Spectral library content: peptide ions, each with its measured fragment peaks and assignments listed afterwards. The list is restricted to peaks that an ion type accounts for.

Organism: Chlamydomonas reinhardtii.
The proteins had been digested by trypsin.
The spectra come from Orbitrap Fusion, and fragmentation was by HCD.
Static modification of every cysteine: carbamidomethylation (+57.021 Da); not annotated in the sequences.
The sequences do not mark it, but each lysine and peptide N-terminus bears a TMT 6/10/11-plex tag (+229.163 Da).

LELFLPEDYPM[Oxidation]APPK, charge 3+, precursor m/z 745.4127
120.081 : 5 F immonium
136.076 : 15 Y immonium
217.101 : 2 internal PM[Oxidation]-CO
227.102 : 4 internal PE
230.170 : 6 intact tag
237.167 : 3 y2++
245.096 : 35 internal PM[Oxidation]
285.694 : 25 y3++
316.133 : 20 internal PM[Oxidation]A
342.130 : 27 internal PED
343.254 : 2 b1+
376.276 : 33 y1+
411.260 : 5 y6-CH4SO++
443.257 : 29 y6++
472.297 : 9 b2+
473.329 : 33 y2+
505.191 : 4 internal PEDY
552.370 : 3 y3-H2O+
557.387 : 2 a3+
570.382 : 93 y3+
585.382 : 17 b3+
641.419 : 36 y4+
704.455 : 5 a4+
724.078 : 2 precursor-CH4SO+++
732.451 : 54 b4+
788.456 : 8 y5+
817.535 : 7 a5+
821.508 : 13 y6-CH4SO+
845.534 : 100 b5+
885.509 : 21 y6+
1043.639 : 2 a7+
1071.630 : 6 b7+
1186.657 : 51 b8+
1321.717 : 5 a9+
1331.703 : 2 b9-H2O+
1349.724 : 21 b9+
Match probability: 0.99